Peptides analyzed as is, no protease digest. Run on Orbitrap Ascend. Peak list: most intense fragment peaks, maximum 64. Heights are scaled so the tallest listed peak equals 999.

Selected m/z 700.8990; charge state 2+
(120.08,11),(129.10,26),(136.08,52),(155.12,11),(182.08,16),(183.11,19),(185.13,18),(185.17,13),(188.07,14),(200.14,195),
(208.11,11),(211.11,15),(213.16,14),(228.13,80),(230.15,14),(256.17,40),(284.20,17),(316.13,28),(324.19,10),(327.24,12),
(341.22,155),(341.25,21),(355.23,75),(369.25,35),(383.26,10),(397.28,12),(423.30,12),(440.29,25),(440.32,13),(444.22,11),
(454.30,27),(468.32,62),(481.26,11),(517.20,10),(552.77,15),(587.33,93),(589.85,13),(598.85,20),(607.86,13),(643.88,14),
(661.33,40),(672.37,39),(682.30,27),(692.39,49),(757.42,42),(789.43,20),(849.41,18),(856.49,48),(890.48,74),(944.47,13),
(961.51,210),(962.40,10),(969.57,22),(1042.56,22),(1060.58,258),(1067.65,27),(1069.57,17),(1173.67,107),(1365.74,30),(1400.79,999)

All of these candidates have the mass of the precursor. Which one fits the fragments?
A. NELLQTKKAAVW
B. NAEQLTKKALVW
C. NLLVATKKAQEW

It's C: NLLVATKKAQEW. Matching b and y ions: 2 for A, 2 for B and 14 for C.

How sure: secure
Interpreted peaks: 185.17 = LV-CO internal | 200.14 = a2 | 211.11 = b2-NH3 | 213.16 = LV internal | 228.13 = b2 | 230.15 = TK internal | 284.20 = LVA internal | 316.13 = y2-H2O | 324.19 = b3-NH3 | 341.22 = b3 | 397.28 = LLVA internal | 440.29 = b4 | 481.26 = y8²⁺ | 587.33 = y10²⁺ | 589.85 = b11-H2O²⁺ | 598.85 = b11²⁺ | 643.88 = y11²⁺ | 661.33 = y5 | 692.39 = parent-NH3²⁺ | 789.43 = y6 | 890.48 = y7 | 961.51 = y8 | 1042.56 = y9-H2O | 1060.58 = y9 | 1067.65 = b10 | 1173.67 = y10 | 1400.79 = parent